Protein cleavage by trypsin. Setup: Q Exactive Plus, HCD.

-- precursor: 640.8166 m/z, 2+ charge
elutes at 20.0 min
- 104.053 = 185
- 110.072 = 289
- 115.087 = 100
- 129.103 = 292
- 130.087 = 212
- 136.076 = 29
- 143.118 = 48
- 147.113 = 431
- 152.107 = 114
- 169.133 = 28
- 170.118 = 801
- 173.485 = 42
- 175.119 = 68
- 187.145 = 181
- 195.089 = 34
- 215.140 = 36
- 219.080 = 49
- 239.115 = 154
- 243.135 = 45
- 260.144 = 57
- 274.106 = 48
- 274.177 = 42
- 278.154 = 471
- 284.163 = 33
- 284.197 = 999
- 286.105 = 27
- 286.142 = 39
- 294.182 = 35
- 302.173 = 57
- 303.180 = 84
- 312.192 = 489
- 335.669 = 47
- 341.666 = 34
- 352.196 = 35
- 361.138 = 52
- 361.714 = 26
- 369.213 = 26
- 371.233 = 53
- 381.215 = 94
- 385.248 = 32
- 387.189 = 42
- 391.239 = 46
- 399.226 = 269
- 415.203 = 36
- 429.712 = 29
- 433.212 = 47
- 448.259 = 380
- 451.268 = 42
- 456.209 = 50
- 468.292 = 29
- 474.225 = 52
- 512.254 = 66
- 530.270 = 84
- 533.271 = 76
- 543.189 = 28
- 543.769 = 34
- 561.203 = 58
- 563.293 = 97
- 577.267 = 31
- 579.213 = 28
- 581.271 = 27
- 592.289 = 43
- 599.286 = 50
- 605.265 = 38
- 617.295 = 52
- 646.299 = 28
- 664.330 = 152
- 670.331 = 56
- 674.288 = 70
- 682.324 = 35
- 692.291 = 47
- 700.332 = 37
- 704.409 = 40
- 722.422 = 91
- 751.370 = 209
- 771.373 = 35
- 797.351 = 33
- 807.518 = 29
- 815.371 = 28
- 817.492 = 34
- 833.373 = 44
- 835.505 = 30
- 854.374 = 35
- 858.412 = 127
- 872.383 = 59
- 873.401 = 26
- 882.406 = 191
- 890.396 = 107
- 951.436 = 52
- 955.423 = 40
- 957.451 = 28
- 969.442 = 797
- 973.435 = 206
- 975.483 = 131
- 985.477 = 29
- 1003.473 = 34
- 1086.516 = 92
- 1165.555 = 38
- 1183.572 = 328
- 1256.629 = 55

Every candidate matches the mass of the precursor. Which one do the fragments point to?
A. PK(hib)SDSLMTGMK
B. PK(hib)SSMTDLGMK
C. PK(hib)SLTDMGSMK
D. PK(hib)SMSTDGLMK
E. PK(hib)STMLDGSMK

Answer: D
The b and y ion matches total 9 for A, 14 for B, 9 for C, 18 for D and 9 for E.

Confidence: 90%
Peak annotations: 147.113 [y1] | 278.154 [y2] | 391.239 [y3] | 448.259 [y4] | 563.293 [y5] | 664.330 [y6] | 751.370 [y7] | 882.406 [y8] | 969.442 [y9] | 1183.572 [y10] | 592.289 [y10++] | 312.192 [b2] | 399.226 [b3] | 530.270 [b4] | 617.295 [b5] | 833.373 [b7] | 890.396 [b8] | 1003.473 [b9] | 129.103 [y1-H2O] | 130.087 [y1-NH3] | 260.144 [y2-H2O] | 951.436 [y9-H2O] | 1165.555 [y10-H2O] | 294.182 [b2-H2O] | 381.215 [b3-H2O] | 512.254 [b4-H2O] | 599.286 [b5-H2O] | 700.332 [b6-H2O] | 815.371 [b7-H2O] | 872.383 [b8-H2O] | 985.477 [b9-H2O] | 284.197 [a2] | 371.233 [a3] | 975.483 [a9] | 219.080 [internal SM] | 274.106 [internal TDG] | 274.177 [internal K(hib)S-CO] | 284.163 [internal K(hib)S-H2O] | 286.142 [internal DGL] | 302.173 [internal K(hib)S] | 361.138 [internal STDG] | 387.189 [internal TDGL] | 415.203 [internal K(hib)SM-H2O] | 433.212 [internal K(hib)SM] | 104.053 [imm M]